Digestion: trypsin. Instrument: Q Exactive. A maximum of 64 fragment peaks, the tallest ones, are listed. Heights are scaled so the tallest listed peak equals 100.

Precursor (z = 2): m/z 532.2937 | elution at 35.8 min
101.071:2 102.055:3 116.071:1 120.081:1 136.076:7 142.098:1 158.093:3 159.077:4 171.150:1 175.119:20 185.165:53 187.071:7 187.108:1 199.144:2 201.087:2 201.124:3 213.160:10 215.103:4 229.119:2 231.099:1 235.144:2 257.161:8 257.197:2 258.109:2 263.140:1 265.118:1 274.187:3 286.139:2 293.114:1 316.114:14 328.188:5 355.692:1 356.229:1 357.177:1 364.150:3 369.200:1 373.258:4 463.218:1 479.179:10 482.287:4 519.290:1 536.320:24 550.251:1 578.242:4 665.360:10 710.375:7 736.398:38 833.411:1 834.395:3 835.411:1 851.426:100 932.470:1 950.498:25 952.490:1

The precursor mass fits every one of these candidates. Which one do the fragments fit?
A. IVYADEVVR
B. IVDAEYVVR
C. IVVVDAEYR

B, sequence IVDAEYVVR. Ion matches (b and y): 6 for A, 10 for B and 4 for C.

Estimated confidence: near certain, 99%
Ion assignments: 175.119 y1 +R | 274.187 y2 +V | 373.258 y3 +V | 536.320 y4 +Y | 665.360 y5 +E | 736.398 y6 +A | 851.426 y7 +D | 950.498 y8 +V | 213.160 b2 +IV | 328.188 b3 +D | 158.093 y1-17 | 257.161 y2-17 | 356.229 y3-17 | 519.290 y4-17 | 833.411 y7-18 | 834.395 y7-17 | 185.165 a2 | 159.077 internal DA-28 | 171.150 internal VV-28 | 187.071 internal DA | 187.108 internal VD-28 | 199.144 internal VV | 201.087 internal AE | 215.103 internal VD | 235.144 internal YV-28 | 263.140 internal YV | 265.118 internal EY-28 | 286.139 internal VDA | 293.114 internal EY | 316.114 internal DAE | 364.150 internal AEY | 463.218 internal AEYV | 479.179 internal DAEY | 102.055 immonium E | 136.076 immonium Y